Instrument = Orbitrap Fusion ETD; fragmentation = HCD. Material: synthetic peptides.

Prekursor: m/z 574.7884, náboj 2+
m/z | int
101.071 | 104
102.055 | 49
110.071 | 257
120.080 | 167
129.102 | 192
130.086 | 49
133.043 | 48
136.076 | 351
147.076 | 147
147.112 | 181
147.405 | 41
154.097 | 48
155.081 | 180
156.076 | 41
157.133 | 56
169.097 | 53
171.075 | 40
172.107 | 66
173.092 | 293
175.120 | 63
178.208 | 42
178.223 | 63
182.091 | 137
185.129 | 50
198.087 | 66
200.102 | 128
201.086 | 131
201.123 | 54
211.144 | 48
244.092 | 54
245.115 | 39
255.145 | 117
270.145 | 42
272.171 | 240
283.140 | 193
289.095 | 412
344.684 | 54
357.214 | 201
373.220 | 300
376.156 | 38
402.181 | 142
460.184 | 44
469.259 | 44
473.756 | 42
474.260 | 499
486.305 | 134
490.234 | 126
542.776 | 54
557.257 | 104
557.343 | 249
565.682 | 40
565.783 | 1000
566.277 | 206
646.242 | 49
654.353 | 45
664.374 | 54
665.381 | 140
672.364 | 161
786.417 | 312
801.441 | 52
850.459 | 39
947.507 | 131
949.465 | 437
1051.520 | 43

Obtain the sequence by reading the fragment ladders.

For precursor m/z 574.7884 and charge 2+: neutral mass 1147.562 Da.

y series, C-terminal residue first, counted from water plus a proton (19.018):
y1 175.120: +156.102 = R
y2 272.171: +97.051 = P
y3 373.220: +101.049 = T
y4 486.305: +113.085 = L/I
y5 557.343: +71.038 = A
y6 672.364: +115.021 = D
y7 786.417: +114.053 = N
y8 949.465: +163.048 = Y
Taking the last y ion from MH+ leaves 199.10 = a gap (could be A + Q, in either order)

The steps fix [199.10 Da]YNDALTPR, where a mass stands for residues that they leave open. Each L may be isoleucine.

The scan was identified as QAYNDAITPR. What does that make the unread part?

The gap of 199.10 is QA, calculated 199.096.
The whole peptide comes to 1147.562 Da, against 1147.562 measured.

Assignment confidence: confident, 99%
Fragment ions:
mz,ion
175.120,y1
272.171,y2
373.220,y3
486.305,y4
557.343,y5
672.364,y6
786.417,y7
949.465,y8
200.102,b2
255.145,y2-17
654.353,y6-18
182.091,b2-18
460.184,b4-17
646.242,b6-17
101.071,a1
172.107,a2
565.783,prec-18(2+)
566.277,prec-17(2+)
157.133,int(AI-28)
185.129,int(AI)
136.076,immonium Y